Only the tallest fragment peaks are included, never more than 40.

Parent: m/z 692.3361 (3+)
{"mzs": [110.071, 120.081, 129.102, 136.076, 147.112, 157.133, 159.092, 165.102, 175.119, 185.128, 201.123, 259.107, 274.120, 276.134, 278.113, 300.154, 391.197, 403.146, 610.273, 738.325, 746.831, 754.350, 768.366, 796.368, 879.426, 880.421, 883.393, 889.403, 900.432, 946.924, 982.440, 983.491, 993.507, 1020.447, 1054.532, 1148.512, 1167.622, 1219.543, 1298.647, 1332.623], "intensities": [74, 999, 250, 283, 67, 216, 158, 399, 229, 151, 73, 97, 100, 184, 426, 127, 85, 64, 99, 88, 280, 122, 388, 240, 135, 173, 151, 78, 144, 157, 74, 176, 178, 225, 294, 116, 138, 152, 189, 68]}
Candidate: FQGEDTVMIASKPYAFDR, probability 0.90
Calculated monoisotopic mass: 2073.9830 Da
Mass error: +1.7 ppm
Matched intensity: 44%
Backbone bonds with an ion: 7 of 17
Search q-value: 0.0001
Protein: Kinesin-1 heavy chain (Kif5b, Q61768)
Measured neutral mass: 2073.986 Da
Ion assignments: y(1) at 175.12, y(6) at 768.37, y(8) at 983.49, y(9) at 1054.53, y(10) at 1167.62, y(11) at 1298.65, y(16)++ at 900.43, b(2) at 276.13, y(7)-NH3 at 879.43, b(2)-NH3 at 259.11, internal TV at 201.12, internal GEDT at 403.15, F immonium at 120.08, Y immonium at 136.08
Another precursor seems to contribute: LADWVC[Carbamidomethyl]LAQHESNYNTR/3 at m/z 692.99, with b(2) at 185.13, b(3) at 300.15, y(6) at 754.35, y(7) at 883.39, y(8) at 1020.45, y(9) at 1148.51, y(10) at 1219.54, y(11) at 1332.62

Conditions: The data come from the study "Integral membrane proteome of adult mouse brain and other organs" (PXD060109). The analysed material came from Mus musculus. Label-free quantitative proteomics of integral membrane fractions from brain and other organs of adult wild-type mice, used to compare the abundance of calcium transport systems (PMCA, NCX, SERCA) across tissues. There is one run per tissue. Sample conditions: genotype: wild type; material: intestine; extract: integral membrane fraction (carbonate-extracted); time: adult. Digested with trypsin.